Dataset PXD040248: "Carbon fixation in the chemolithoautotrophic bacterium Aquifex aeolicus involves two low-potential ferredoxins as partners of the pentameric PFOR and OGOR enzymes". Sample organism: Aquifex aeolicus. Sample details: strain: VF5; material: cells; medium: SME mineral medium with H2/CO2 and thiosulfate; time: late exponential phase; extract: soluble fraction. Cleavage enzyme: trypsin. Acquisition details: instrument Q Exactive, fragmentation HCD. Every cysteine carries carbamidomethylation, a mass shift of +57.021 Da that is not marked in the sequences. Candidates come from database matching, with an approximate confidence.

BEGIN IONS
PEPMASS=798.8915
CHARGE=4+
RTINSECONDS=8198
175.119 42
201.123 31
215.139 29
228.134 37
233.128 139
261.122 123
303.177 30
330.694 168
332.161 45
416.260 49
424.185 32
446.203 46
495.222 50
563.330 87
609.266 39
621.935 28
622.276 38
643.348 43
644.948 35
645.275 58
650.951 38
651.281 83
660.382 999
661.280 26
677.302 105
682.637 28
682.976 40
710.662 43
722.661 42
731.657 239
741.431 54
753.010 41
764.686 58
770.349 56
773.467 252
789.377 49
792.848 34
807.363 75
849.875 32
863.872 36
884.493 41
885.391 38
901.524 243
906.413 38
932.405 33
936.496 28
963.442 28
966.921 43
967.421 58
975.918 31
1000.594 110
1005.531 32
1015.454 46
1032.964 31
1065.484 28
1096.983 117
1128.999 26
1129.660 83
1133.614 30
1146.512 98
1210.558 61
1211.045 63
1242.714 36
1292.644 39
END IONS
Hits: {"YPYANPDEYAHLYEHSLEVQLPFLQR": "very strong, 99%"}
Modifications: none
Formula: C149H210N36O43
Calculated monoisotopic mass: 3191.5352 Da
Mass error: +0.5 ppm
Intensity explained: 77%
Organism: Aquifex aeolicus
Precursor neutral mass: 3191.537 Da
Order not shown by the fragments: Y1-P2, P6-H11, L12-E14, L17-E18
Fragment matches: 660.382 (y5+); 773.467 (y6+); 901.524 (y7+); 731.657 (b18+++); 330.694 (y5++); 233.128 (a2+); 261.122 (b2+); 1096.983 (b18++); 1000.594 (y8+); 1146.512 (b19++); 563.330 (y4+); 651.281 (b16+++ M+1); 807.363 (b20+++); 1210.558 (b20++); 764.686 (b19+++); 967.421 (b16-H2O++ M+1); 495.222 (b4+); 416.260 (y3+); 446.203 (internal-PYAN); 332.161 (internal-PYA); 966.921 (b16-H2O++); 643.348 (y5-NH3+); 175.119 (y1+); 884.493 (y7-NH3+); 609.266 (b5+); 1292.644 (y21++); 650.951 (b16+++); 228.134 (internal-VQ); 1242.714 (y10+); 863.872 (b14++); 932.405 (b15++); 424.185 (b3+); 201.123 (internal-SL); 975.918 (b16++); 303.177 (y2+); 621.935 (b15+++); 936.496 (y15++); 661.280 (b11++)